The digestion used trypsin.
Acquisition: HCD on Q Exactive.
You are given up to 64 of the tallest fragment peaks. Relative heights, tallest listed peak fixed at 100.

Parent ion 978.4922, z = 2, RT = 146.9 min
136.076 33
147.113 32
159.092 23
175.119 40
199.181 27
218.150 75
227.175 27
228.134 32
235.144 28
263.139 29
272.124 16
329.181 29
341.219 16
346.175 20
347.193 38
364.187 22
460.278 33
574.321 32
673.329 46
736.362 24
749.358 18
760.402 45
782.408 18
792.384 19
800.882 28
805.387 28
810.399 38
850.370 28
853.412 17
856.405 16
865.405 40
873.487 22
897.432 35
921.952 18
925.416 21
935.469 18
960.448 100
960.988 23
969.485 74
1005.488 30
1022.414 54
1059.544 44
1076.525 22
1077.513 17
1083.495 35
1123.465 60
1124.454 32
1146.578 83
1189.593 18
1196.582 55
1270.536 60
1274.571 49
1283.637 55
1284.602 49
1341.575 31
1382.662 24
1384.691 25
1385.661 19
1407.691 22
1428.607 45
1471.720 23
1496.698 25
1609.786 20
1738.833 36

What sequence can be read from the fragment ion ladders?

Taking the precursor at m/z 978.4922 with its charge of 2+, we get a neutral mass of 1954.970 Da.

The y-ion series, read from the C-terminus, with a start of 19.018 (water plus a proton):
y1 147.113: +128.095 = K
y2 218.150: +71.037 = A
y3 347.193: +129.043 = E
y4 460.278: +113.085 = L/I
y5 574.321: +114.043 = N
y6 760.402: +186.081 = W
y7 873.487: +113.085 = L/I
y9 1059.544: +186.057 = a gap that fits A + D, or E + G (order open)
y10 1146.578: +87.034 = S
y11 1283.637: +137.059 = H
y12 1384.691: +101.054 = T
y13 1471.720: +87.029 = S
Final y -> MH+: 484.26 = a stretch of undetermined residues

The b-ion series, read from the N-terminus, with a start of 1.007 (one proton):
b2 227.175: +226.168 = possibly L/I + L/I
b(n) 810.399: +583.224 = a stretch of undetermined residues
b(n) 897.432: +87.033 = S
b(n) 1083.495: +186.063 = a gap that fits W, or A + D, or E + G (order open)
b(n) 1196.582: +113.087 = L/I
b(n) 1382.662: +186.080 = W
b(n) 1496.698: +114.036 = N
b(n) 1609.786: +113.088 = L/I
b(n) 1738.833: +129.047 = E
From the final b ion to the full peptide (MH+, water subtracted): 199.13 = a gap that fits A + K (order open)

Across the two ladders, b 227.175 to the complement of y 1471.720: 258.09 = possibly E + E

Combined: {226.168}{258.09}STHS{186.063}LWNLEAK. These steps give only the mass of each gap. Leu and Ile weigh the same, so both are written L.

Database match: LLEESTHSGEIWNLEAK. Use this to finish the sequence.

LL accounts for the 226.168 gap (calc. 226.168).
EE accounts for the 258.09 gap (calc. 258.085).
GE accounts for the 186.063 gap (calc. 186.064).
The peptide's calculated mass is 1954.964 Da.

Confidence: near certain, 99%
Identified fragments: 147.113 y1 | 159.092 imm. W | 199.181 a2 | 218.150 y2 | 227.175 b2 | 228.134 int(NL) | 329.181 y3-H2O | 347.193 y3 | 460.278 y4 | 574.321 y5 | 736.362 y13 2+ | 760.402 y6 | 782.408 a7 | 792.384 b7-H2O | 800.882 y14 2+ | 805.387 b14 2+ | 810.399 b7 | 856.405 y15-H2O 2+ | 865.405 y15 2+ | 873.487 y7 | 897.432 b8 | 921.952 y16 2+ | 969.485 parent-H2O 2+ | 1059.544 y9 | 1083.495 b10 | 1146.578 y10 | 1196.582 b11 | 1283.637 y11 | 1382.662 b12 | 1384.691 y12 | 1471.720 y13 | 1496.698 b13 | 1609.786 b14 | 1738.833 b15